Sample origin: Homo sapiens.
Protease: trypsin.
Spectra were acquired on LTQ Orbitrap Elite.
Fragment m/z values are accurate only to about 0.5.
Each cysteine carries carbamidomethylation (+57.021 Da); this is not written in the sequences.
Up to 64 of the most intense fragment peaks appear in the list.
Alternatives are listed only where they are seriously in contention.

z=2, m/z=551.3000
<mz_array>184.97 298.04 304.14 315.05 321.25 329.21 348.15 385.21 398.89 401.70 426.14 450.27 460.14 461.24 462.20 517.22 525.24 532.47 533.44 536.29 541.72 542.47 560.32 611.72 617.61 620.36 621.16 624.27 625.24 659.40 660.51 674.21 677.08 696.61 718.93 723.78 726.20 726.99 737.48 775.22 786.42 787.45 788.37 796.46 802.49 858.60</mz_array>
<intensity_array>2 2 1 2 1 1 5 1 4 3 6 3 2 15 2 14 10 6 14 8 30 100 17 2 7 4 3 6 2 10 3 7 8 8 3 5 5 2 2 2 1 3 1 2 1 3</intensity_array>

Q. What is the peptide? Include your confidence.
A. QDAQVVLYR[+10.0083]
P(correct): 99%
Next best: n/a

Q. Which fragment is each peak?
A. {"y2": 348.15, "y3": 461.24, "y4": 560.32, "y5": 659.40, "y6": 787.45, "y7": 858.60, "b3": 315.05, "b3-NH3": 298.04, "b4-NH3": 426.14, "b5-NH3": 525.24, "b6-NH3": 624.27, "b7-NH3": 737.48, "precursor-H2O++": 542.47, "y3 isotope": 462.20, "b6-NH3 isotope": 625.24, "y5 isotope": 660.51, "y6 isotope": 788.37}

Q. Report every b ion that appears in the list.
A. b3.